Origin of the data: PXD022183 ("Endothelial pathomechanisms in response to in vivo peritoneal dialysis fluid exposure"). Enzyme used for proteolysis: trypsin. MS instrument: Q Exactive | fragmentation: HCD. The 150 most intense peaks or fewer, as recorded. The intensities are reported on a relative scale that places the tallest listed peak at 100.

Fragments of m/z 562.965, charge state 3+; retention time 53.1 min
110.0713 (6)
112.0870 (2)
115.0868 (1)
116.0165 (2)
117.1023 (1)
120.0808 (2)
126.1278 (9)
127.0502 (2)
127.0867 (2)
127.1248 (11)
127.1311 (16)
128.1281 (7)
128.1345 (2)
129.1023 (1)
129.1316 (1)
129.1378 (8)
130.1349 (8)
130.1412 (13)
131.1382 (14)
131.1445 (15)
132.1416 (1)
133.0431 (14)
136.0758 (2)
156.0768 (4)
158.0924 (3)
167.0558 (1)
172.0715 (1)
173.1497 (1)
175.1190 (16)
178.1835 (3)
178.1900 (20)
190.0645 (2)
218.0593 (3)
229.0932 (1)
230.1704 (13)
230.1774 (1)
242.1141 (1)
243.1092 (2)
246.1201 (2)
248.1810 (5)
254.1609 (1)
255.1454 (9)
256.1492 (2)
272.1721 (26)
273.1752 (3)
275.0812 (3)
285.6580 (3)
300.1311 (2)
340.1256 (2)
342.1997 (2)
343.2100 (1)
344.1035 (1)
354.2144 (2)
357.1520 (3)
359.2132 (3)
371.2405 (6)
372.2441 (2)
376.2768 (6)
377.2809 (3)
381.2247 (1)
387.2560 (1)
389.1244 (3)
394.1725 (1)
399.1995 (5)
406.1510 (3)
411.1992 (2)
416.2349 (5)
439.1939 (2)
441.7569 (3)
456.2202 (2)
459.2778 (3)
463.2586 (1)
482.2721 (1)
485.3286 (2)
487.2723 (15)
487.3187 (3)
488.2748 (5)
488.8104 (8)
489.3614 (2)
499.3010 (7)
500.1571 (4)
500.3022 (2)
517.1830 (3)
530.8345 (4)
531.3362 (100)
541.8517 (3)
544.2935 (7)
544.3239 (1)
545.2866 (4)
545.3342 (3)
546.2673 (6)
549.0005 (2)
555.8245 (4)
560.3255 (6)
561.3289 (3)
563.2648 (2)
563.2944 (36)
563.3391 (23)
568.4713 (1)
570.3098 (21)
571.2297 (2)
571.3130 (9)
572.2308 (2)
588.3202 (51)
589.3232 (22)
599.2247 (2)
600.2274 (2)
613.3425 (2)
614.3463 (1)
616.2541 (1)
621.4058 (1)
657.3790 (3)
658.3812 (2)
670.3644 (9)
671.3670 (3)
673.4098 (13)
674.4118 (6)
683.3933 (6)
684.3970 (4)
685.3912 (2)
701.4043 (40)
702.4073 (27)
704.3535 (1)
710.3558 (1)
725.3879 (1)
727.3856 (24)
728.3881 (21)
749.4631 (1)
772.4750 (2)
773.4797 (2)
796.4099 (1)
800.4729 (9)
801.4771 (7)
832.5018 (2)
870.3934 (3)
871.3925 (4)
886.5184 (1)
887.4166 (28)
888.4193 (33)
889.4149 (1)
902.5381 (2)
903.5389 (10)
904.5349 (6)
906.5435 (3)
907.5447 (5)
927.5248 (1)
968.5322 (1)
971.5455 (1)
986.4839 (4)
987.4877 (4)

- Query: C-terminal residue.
  Arginine (R)

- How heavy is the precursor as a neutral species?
  Taking the proton mass 1.00728 off the m/z and then multiplying by 3 gives 1685.873 Da.

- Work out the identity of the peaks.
  y1 +R: 175.12
y2 +P: 272.17
y3 +V: 371.24
y4 +Q: 499.30
y5 +N: 613.34
y6 +G: 670.36
y7 +G: 727.39
y8 +C(+57.02): 887.42
y9 +V: 986.48
b1 +(+229.16)-E: 359.21
b2 +G: 416.23
b3 +A: 487.27
b4 +T: 588.32
b5 +L: 701.40
b6 +V: 800.47
y1-17: 158.09
y2-18: 254.16
y2-17: 255.15
y3-17: 354.21
y4-17: 482.27
y7-17: 710.36
y8-17: 870.39
b4-18: 570.31
b5-18: 683.39
a3: 459.28
a4: 560.33
a5: 673.41
a6: 772.48
internal-GN: 172.07
internal-C(+57.02)G-28: 190.06
internal-C(+57.02)G: 218.06
internal-GGN: 229.09
internal-NQ: 243.11
internal-C(+57.02)GG: 275.08
internal-GNQ: 300.13
internal-GGNQ: 357.15
internal-C(+57.02)GGN: 389.12
internal-GNQV: 399.20
immonium R-17: 112.09
immonium C(cam): 133.04
intact tag: 230.17
reporter ion: 126.13
reporter ion: 127.12
reporter ion: 127.13
reporter ion: 128.13
reporter ion: 128.13
reporter ion: 129.13
reporter ion: 129.14
reporter ion: 130.13
reporter ion: 130.14
reporter ion: 131.14
reporter ion: 131.14
reporter ion iso1: 132.14
y2-17 iso1: 256.15
y2 iso1: 273.18
y3 iso1: 372.24
b3 iso1: 488.27
y4 iso1: 500.30
a4 iso1: 561.33
b4-18 iso1: 571.31
b4 iso1: 589.32
y5 iso1: 614.35
y6 iso1: 671.37
a5 iso1: 674.41
b5-18 iso1: 684.40
b5 iso1: 702.41
y7 iso1: 728.39
b6 iso1: 801.48
y9 iso1: 987.49

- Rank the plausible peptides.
  (+229.16)-EGATLVC(+57.02)GGNQVPR [confident, 99%]

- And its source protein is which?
  Cytosolic 10-formyltetrahydrofolate dehydrogenase (ALDH1L1, O75891), residues 768 to 781.

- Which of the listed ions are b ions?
  b1, b2, b3, b4, b5 and b6.

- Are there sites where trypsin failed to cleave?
  No.